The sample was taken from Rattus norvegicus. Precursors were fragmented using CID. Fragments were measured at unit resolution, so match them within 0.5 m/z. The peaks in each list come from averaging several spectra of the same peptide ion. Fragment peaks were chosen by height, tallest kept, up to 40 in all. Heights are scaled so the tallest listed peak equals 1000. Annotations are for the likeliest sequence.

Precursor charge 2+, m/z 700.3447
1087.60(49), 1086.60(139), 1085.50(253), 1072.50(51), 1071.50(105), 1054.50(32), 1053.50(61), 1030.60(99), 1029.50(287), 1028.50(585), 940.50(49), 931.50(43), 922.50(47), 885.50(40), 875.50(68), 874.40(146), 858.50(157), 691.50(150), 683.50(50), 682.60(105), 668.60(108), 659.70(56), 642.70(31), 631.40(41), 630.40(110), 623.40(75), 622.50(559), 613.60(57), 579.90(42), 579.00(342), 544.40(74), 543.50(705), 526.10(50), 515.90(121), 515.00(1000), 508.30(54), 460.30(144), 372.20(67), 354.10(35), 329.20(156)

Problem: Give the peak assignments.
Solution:
329.20,y3 +GPR
460.30,y4 +M
630.40,y6 +GL
874.40,y8 +PM[Oxidation]
931.50,y9 +G
1028.50,y10 +P
515.00,y10++
1085.50,y11 +G
543.50,y11++
579.00,y12++ +A
622.50,y13++ +S
372.20,b5
940.50,b11
1071.50,b12 +M
354.10,b5-H2O
508.30,b7-H2O
922.50,b11-H2O
1053.50,b12-H2O
691.50,precursor-H2O++
631.40,y6 M+1
875.50,y8 M+1
1029.50,y10 M+1
1072.50,b12 M+1
1086.60,y11 M+1

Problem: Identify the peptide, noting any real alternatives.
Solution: GVSAGPGPM[Oxidation]GLMGPR (99%)

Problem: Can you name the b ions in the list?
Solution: b5, b11 and b12.

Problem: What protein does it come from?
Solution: Collagen alpha-2(I) chain (Col1a2, P02466), residues 91 to 105.

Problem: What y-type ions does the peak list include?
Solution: y3, y4, y6, y8, y9, y10, y11, y12 and y13.

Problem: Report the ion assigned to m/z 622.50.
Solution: The peak at m/z 622.50 comes from y13++, that is, the last 13 residues (SAGPGPMGLMGPR), charge 2+.